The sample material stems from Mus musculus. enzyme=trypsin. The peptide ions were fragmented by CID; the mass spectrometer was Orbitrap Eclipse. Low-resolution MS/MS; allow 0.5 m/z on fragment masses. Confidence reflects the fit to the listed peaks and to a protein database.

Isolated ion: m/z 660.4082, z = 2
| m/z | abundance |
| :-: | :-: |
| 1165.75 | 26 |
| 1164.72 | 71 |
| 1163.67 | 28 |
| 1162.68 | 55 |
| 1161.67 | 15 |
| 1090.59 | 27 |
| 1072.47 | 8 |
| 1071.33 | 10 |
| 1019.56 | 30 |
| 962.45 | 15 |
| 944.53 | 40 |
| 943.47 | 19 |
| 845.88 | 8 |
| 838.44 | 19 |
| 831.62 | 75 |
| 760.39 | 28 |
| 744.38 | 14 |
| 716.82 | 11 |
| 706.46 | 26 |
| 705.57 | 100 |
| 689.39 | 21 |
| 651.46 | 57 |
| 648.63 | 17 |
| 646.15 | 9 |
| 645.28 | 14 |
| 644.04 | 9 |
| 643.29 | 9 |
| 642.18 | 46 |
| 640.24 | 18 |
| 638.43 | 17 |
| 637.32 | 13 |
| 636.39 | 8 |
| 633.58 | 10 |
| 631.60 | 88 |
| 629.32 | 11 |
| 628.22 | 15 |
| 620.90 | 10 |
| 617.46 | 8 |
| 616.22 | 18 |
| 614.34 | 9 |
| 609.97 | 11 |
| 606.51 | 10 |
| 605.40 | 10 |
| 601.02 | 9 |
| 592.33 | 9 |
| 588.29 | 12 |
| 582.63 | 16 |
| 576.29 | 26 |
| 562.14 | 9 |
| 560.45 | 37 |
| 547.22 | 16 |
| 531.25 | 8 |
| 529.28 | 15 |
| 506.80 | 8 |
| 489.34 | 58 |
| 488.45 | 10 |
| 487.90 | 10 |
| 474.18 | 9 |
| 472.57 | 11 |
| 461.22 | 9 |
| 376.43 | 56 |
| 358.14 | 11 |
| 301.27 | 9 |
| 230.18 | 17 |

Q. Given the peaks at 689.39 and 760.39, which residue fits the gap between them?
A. Difference 71.00, in line with alanine (A) (residue mass 71.04).

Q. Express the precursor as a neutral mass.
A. The m/z less the proton mass (1.00728), all multiplied by 2, is 1318.802 Da.

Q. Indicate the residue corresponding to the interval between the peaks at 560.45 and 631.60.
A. With a residue mass of 71.04, alanine (A) matches the gap of 71.15.

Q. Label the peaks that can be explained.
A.
y1 +K(tmt)	376.43
y3 +AL	560.45
y4 +A	631.60
y6 +SL	831.62
y8 +GM	1019.56
b1 +(tmt)-A	301.27
b2 +G	358.14
b4 +MS	576.29
b5 +L	689.39
b6 +A	760.39
b8 +AL	944.53
a3	461.22
y2 or b3	489.34
precursor-18^2+	651.46

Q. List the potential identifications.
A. (tmt)-AGMSLAALK(tmt)
How sure: high, 99%

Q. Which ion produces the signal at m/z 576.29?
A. m/z 576.29 is due to b4, that is, the first 4 residues (AGMS), charge 1+.

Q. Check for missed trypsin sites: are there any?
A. None.

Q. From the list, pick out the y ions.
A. y1, y3, y4, y6 and y8.

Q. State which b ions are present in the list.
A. b1, b2, b4, b5, b6 and b8.